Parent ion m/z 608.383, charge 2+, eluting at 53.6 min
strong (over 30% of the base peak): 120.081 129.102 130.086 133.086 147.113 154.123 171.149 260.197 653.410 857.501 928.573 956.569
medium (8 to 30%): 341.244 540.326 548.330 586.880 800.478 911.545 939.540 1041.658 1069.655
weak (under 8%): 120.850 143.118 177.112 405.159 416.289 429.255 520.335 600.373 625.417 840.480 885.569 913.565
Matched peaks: b7 (857.501) | b8 (956.569) | a8 (928.573) | y1 (147.113) | y1-NH3 (130.086) | y1-H2O (129.102) | F immonium (120.081) | b5 (653.410) | y2 (260.197) | a9 (1041.658) | b8-NH3 (939.540) | b9 (1069.655) | b4 (540.326) | b6 (800.478) | b7-NH3 (840.480) | a5 (625.417) | b7^2 (429.255) | y4 (416.289)
Possible peptides:
  (+43.01)-RILNIFGVIK (confidence 70%)
  another sequence or form (confidence 30%)
Neutral mass: 1214.751 Da

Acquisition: Source species: Mus musculus. The sample: strain: NIH3T3; material: cell lysate; extract: biotinylated 20(S)-hydroxycholesterol probe pulldown. Protease used: trypsin. Precursor fragmentation: HCD.